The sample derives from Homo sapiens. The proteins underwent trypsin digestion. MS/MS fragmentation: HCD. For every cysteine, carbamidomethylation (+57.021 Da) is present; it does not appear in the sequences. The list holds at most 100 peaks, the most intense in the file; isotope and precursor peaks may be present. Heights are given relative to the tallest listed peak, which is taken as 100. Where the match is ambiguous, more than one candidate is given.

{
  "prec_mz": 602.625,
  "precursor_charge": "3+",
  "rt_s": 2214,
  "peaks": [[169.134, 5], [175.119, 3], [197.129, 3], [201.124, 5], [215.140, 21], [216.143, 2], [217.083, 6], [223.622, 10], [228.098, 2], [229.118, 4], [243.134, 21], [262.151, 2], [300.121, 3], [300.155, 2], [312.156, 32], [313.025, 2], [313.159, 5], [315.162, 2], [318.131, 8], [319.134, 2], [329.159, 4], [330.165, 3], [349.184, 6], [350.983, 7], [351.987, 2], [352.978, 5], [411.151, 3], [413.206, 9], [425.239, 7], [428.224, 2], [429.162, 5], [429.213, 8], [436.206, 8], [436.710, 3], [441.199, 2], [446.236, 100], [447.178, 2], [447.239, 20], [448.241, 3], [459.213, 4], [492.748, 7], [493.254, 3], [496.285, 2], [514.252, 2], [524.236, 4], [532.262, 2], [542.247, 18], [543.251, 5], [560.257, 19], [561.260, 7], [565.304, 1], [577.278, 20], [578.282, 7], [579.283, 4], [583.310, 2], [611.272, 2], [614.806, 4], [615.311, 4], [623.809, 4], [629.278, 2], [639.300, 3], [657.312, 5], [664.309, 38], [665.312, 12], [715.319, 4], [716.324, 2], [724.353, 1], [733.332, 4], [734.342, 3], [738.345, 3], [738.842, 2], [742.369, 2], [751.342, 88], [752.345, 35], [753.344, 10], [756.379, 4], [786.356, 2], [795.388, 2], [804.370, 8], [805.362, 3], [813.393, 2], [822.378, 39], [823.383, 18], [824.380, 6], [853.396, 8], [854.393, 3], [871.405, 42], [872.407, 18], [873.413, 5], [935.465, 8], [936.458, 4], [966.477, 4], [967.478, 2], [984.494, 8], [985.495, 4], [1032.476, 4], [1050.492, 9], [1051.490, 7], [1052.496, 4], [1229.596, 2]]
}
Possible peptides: {"IESETPVDLASSMPSSR": "99%"}
Modifications: none
Calculated monoisotopic mass: 1804.8513 Da
Matched intensity: 89%
Neutral mass: 1804.853 Da
Residues the ladder does not order: I1-E2, S3-E4
Fragment matches: 175.119 (y1); 262.151 (y2); 349.184 (y3); 446.236 (y4); 223.622 (y4^2); 577.278 (y5); 664.309 (y6); 751.342 (y7); 822.378 (y8); 935.465 (y9); 1050.492 (y10); 623.809 (y12^2); 243.134 (b2); 459.213 (b4); 560.257 (b5); 657.312 (b6); 756.379 (b7); 871.405 (b8); 984.494 (b9); 1229.596 (b12); 428.224 (y4-H2O); 429.213 (y4-NH3); 733.332 (y7-H2O); 804.370 (y8-H2O); 1032.476 (y10-H2O); 614.806 (y12-H2O^2); 312.156 (b3-H2O); 441.199 (b4-H2O); 542.247 (b5-H2O); 639.300 (b6-H2O); 853.396 (b8-H2O); 966.477 (b9-H2O); 215.140 (a2); 532.262 (a5); 169.134 (int PV-CO); 197.129 (int PV); 201.124 (int DL-CO); 217.083 (int ES); 229.118 (int DL); 300.121 (int SET-H2O); 300.155 (int DLA); 318.131 (int SET); 413.206 (int TPVD); 425.239 (int PVDL); 583.310 (int PVDLAS); 216.143 (a2 M+1); 313.159 (b3-H2O M+1); 319.134 (int SET M+1); 447.239 (y4 M+1); 448.241 (y4 M+2); 543.251 (b5-H2O M+1); 561.260 (b5 M+1); 578.282 (y5 M+1); 579.283 (y5 M+2); 615.311 (y12-H2O^2 M+1); 665.312 (y6 M+1); 734.342 (y7-H2O M+1); 752.345 (y7 M+1); 753.344 (y7 M+2); 823.383 (y8 M+1); 824.380 (y8 M+2); 854.393 (b8-H2O M+1); 872.407 (b8 M+1); 873.413 (b8 M+2); 967.478 (b9-H2O M+1); 985.495 (b9 M+1); 1051.490 (y10 M+1); 1052.496 (y10 M+2)